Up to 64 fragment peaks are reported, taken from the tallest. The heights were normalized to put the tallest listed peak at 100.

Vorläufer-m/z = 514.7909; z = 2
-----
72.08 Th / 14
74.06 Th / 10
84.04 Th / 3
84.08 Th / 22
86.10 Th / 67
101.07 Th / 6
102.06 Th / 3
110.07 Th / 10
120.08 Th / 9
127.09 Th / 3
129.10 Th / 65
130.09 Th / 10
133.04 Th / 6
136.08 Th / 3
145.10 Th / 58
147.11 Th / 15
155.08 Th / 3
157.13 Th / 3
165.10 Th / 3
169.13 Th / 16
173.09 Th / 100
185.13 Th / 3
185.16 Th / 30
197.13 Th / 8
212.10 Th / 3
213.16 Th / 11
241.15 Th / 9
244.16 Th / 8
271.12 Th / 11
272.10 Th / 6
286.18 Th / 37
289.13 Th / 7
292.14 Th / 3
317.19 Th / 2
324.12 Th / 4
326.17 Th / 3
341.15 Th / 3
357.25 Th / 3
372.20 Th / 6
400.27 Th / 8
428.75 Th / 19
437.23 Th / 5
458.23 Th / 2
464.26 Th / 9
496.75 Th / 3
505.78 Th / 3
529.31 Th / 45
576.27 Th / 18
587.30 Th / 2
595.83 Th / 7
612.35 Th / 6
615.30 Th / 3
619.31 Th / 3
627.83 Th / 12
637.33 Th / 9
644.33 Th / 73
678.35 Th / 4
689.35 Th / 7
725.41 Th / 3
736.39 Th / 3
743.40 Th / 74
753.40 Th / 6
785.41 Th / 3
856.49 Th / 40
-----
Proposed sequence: TALVDERPK, 99%
Precursor mass error: +1.0 ppm
Explained intensity: 77%
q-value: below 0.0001
Source protein: E1 ubiquitin-activating enzyme (A0A7M7T829)
Stretches of unproven order: none
Interpreted peaks: y1+ at 147.11, y2+ at 244.16, y3+ at 400.27, y4+ at 529.31, y5+ at 644.33, y6+ at 743.40, y6++ at 372.20, y7+ at 856.49, y7++ at 428.75, y8++ at 464.26, b2+ at 173.09, b3+ at 286.18, b7+ at 785.41, y1-H2O+ at 129.10, y1-NH3+ at 130.09, b2-H2O+ at 155.08, a1+ at 74.06, a2+ at 145.10, int(AL-CO) at 157.13, int(AL) at 185.13, int(LV-CO) at 185.16, int(LV) at 213.16, immonium V at 72.08, immonium E-H2O at 84.04, immonium K-NH3 at 84.08, immonium L/I at 86.10, immonium E at 102.06

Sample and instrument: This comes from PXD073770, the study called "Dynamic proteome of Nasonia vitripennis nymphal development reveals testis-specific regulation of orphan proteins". This sample is of Nasonia vitripennis origin. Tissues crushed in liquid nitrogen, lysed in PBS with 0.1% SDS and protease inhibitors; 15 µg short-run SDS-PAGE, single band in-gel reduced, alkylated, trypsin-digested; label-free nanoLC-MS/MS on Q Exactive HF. Digestion enzyme: trypsin. Run on Q Exactive HF.